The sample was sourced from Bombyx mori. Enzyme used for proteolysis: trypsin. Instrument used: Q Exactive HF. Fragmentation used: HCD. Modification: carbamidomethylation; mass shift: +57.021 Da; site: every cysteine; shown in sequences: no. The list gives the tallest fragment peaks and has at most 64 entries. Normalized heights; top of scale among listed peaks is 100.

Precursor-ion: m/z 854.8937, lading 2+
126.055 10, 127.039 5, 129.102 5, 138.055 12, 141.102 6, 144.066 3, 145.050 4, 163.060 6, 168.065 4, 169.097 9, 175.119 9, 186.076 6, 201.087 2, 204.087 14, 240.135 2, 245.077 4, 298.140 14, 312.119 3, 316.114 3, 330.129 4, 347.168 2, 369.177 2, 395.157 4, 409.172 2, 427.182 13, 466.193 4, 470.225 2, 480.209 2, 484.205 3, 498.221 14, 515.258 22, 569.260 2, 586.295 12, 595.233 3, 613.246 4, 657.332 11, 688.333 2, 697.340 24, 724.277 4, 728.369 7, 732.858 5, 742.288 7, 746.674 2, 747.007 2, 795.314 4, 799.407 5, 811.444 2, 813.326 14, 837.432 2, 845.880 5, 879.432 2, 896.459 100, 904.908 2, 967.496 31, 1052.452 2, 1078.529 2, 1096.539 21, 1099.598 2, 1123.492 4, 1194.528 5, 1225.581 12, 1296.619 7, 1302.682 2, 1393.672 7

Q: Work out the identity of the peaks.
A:
mz,ion
175.119,y1+
347.168,y3+
515.258,y5+
586.295,y6+
657.332,y7+
728.369,y8+
799.407,y9+
896.459,y10+
967.496,y11+
1096.539,y12+
1225.581,y13+
1296.619,y14+
1393.672,y15+
697.340,y15++
732.858,y16++
245.077,b2+
316.114,b3+
484.205,b5+
613.246,b6+
742.288,b7+
813.326,b8+
1052.452,b11+
1123.492,b12+
1194.528,b13+
879.432,y10-NH3+
1078.529,y12-H2O+
688.333,y15-H2O++
395.157,b4-H2O+
466.193,b5-H2O+
595.233,b6-H2O+
724.277,b7-H2O+
795.314,b8-H2O+
845.880,parent-H2O++
141.102,AP-CO internal
169.097,AP internal
201.087,AE internal
240.135,APA internal
298.140,PAE internal
312.119,AEE-H2O internal
330.129,AEE internal
369.177,APAE internal
427.182,PAEE internal
498.221,PAEEA internal

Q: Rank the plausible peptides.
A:
* EDAPAEEAPAAAAPAGDR [99%]

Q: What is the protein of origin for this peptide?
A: Myosin regulatory light chain 2 (Q1HPS0), residues 15 to 32.